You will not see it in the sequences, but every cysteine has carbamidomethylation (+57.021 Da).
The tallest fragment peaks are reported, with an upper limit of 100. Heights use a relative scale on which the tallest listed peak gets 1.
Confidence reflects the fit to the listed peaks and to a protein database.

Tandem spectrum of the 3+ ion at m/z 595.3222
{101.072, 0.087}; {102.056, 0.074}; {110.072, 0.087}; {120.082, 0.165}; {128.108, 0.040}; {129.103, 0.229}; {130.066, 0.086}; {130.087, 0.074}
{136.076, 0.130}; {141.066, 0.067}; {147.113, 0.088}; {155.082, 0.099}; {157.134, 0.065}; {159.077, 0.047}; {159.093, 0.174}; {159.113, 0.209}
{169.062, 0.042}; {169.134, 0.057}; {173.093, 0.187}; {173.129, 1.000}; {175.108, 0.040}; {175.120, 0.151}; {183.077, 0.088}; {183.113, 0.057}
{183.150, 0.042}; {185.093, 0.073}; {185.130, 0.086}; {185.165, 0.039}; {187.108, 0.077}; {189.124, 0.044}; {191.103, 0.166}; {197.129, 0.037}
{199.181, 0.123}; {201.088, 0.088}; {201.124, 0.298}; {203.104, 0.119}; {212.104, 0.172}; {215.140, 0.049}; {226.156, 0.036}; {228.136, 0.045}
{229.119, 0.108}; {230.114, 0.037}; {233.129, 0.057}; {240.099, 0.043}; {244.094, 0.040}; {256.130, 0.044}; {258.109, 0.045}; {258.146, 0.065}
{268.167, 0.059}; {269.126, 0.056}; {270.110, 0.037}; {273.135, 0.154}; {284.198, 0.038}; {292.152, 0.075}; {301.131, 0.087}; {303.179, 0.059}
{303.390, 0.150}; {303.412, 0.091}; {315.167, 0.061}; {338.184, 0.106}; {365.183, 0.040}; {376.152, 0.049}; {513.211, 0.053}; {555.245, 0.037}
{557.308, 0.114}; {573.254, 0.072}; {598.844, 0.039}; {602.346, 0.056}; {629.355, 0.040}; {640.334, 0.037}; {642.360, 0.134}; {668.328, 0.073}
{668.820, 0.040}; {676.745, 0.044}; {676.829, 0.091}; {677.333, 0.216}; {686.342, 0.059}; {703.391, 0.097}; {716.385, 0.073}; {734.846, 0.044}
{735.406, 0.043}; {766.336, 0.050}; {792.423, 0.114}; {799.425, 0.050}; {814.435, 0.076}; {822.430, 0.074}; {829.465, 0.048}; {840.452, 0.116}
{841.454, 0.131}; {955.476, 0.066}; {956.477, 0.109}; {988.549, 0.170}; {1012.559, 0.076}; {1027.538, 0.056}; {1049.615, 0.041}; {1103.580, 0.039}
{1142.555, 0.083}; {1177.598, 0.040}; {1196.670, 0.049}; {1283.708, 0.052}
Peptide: SINWSALAERVPANQK
Reliability: 0.90
Other possibilities: none in contention
Formula: C78H126N24O24; Monoisotopic mass: 1782.9377 Da; Matched intensity: 33%; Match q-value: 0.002; Organism: Drosophila melanogaster
Interpreted peaks: Imm-Q = 101.072, Imm-E = 102.056, y1-H2O+ = 129.103, y1-NH3+ = 130.087, y1+ = 147.113, Imm-W = 159.093, a2+ = 173.129, b2-H2O+ = 183.113, b2+ = 201.124, y2-NH3+ = 258.146, internal-VPA = 268.167, b3+ = 315.167, y5+ = 557.308, y11++ = 598.844, y12++ = 642.360, y13++ = 735.406, y14++ = 792.423, y15-NH3++ = 840.452, y9+ = 1012.559, y11+ = 1196.670, y12+ = 1283.708

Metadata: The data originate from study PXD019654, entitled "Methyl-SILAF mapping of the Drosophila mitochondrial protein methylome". This sample is of Drosophila melanogaster origin. Peptides were produced with trypsin as the protease. Frag. method: HCD.